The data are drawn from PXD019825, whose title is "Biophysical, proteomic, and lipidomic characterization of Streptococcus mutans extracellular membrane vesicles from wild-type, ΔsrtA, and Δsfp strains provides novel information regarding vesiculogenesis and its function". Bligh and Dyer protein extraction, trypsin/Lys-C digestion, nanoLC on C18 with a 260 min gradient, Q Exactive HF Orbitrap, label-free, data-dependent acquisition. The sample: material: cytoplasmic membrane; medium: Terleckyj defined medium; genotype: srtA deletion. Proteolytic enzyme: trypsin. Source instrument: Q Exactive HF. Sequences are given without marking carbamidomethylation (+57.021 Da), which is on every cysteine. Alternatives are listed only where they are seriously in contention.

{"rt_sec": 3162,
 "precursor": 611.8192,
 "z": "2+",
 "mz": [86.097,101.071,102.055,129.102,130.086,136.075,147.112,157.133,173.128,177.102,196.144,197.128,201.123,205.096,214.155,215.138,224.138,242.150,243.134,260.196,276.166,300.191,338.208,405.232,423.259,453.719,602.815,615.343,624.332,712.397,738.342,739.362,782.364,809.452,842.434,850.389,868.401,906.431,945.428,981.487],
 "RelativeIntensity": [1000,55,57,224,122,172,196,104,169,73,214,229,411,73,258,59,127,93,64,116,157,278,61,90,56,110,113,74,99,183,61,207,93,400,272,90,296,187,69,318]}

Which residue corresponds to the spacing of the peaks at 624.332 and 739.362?
Observed difference: 115.030. Matching residue: aspartate (D). Residue mass: 115.027.

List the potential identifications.
1. QLLEDNSYLK [firm]

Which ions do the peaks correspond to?
y1: 147.112
y2: 260.196
y3: 423.259
y5: 624.332
y6: 739.362
y7: 868.401
y8: 981.487
b2: 242.150
y1-18: 129.102
y1-17: 130.086
y7-18: 850.389
b2-18: 224.138
b3-17: 338.208
b7-18: 782.364
b8-18: 945.428
a1: 101.071
a2: 214.155
prec-18^2: 602.815
int(LE-28): 215.138
int(LE): 243.134
imm(L/I): 86.097
imm(E): 102.055
imm(Y): 136.075

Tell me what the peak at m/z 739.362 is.
The peak at m/z 739.362 is assigned to y6, which represents the last 6 residues (DNSYLK), charge 1+.

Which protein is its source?
Phosphoenolpyruvate carboxylase (ppc, Q8DV10), residues 846 to 855.

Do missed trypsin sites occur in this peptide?
It has none.